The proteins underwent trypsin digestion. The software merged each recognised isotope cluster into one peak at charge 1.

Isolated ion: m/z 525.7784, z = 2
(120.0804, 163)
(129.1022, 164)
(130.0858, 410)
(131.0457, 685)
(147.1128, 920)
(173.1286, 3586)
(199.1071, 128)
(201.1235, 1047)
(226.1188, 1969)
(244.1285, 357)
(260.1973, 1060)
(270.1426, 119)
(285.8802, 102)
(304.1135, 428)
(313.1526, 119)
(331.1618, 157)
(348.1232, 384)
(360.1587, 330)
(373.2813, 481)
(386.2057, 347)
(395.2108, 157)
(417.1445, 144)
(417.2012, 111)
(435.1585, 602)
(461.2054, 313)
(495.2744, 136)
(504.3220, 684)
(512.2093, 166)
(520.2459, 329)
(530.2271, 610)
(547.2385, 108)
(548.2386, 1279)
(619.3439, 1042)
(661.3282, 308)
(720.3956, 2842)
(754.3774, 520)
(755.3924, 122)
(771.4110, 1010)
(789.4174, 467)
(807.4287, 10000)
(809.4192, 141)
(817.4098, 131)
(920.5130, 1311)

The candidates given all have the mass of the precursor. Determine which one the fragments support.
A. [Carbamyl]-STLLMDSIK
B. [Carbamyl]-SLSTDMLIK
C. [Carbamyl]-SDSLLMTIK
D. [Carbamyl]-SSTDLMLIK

Final answer: B, [Carbamyl]-SLSTDMLIK.

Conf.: 85%
Peak labels:
y7: 807.4287
LS-CO internal: 173.1286
y6: 720.3956
b2-H2O: 226.1188
y8: 920.5130
y2: 260.1973
LS internal: 201.1235
y5: 619.3439
y1: 147.1128
b1: 131.0457
y4: 504.3220
y3: 373.2813
y7-H2O: 789.4174
STD internal: 304.1135
y1-NH3: 130.0858
TDM internal: 348.1232
b2: 244.1285
DML internal: 360.1587
TDML internal: 461.2054
y1-H2O: 129.1022
y7-H2O++: 395.2108
b3: 331.1618
b3-H2O: 313.1526
LSTD internal: 417.2012
b5: 547.2385